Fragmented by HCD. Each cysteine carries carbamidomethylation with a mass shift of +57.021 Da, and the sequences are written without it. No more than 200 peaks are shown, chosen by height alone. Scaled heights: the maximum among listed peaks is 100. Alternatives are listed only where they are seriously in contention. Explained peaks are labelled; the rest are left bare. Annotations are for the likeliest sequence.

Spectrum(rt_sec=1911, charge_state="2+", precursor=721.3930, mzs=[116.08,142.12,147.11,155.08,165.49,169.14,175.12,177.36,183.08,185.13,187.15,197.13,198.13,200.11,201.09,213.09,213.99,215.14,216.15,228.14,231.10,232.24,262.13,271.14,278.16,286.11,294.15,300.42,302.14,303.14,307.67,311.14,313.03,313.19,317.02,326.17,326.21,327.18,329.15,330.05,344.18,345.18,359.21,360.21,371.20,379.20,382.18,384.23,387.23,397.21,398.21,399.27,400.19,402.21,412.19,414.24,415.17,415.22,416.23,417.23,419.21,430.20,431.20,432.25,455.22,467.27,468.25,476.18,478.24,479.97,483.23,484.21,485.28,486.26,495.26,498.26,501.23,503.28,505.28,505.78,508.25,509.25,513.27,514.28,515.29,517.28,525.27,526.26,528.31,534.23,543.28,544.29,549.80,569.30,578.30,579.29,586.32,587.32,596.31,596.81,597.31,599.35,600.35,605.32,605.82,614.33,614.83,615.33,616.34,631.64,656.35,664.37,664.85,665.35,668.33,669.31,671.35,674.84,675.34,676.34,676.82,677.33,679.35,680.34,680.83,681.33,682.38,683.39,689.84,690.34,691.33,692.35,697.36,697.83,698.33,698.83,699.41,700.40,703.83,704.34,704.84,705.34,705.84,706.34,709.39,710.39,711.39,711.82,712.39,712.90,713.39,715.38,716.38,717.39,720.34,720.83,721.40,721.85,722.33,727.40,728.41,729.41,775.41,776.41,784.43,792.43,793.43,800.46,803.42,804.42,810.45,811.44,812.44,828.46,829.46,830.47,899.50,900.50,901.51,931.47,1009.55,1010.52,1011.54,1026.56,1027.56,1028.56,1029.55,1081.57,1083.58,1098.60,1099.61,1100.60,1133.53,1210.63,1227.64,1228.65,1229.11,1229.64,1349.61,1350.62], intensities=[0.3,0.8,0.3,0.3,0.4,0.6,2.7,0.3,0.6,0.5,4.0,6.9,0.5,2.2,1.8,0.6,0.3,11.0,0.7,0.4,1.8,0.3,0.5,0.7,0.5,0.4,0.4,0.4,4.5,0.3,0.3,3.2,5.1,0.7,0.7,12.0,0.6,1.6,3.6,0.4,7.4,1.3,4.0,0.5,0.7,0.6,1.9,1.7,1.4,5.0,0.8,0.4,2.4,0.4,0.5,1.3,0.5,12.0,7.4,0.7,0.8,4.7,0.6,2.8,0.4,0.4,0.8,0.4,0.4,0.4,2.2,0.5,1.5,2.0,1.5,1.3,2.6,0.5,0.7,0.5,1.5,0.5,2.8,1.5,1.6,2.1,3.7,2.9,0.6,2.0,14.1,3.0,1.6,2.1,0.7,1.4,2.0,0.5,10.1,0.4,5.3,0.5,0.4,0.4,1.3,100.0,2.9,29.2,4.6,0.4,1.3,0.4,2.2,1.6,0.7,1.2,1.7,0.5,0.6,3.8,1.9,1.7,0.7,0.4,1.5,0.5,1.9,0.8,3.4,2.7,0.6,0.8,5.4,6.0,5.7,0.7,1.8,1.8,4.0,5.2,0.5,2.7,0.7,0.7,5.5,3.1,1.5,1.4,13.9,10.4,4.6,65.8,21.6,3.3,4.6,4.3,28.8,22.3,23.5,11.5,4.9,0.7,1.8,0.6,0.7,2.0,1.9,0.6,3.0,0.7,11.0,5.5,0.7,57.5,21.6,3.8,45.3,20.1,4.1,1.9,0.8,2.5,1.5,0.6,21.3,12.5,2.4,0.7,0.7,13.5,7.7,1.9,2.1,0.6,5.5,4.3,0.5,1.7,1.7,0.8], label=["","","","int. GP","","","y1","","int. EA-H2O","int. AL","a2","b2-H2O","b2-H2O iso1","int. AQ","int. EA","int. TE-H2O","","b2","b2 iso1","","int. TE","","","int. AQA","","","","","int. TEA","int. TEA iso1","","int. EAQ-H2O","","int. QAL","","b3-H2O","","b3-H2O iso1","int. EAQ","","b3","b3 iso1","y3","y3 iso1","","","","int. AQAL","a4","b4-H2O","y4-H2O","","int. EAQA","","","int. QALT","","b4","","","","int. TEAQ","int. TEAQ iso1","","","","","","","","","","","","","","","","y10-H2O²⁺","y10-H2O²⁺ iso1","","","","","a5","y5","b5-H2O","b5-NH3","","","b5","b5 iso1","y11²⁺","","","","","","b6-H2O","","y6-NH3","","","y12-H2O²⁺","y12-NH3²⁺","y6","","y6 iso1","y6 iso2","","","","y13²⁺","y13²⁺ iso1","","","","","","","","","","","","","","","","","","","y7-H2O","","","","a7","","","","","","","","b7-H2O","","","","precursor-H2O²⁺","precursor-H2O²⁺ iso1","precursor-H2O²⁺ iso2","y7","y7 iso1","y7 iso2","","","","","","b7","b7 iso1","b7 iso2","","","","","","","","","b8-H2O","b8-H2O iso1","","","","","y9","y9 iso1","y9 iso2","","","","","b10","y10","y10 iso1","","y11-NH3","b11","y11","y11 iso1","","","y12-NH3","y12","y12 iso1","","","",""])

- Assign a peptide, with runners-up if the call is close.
  LTEAQALTPTGPSR - 99%

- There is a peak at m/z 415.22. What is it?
  That's b4 at m/z 415.22, in other words the first 4 residues (LTEA), charge 1+.

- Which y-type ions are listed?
  y1, y3, y5, y6, y7, y9, y10, y11, y12 and y13.

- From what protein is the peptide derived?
  G-patch domain and KOW motifs-containing protein (GPKOW, Q92917), residues 209 to 222.

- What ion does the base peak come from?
  m/z 614.33 corresponds to y6, i.e. the last 6 residues (PTGPSR), charge 1+.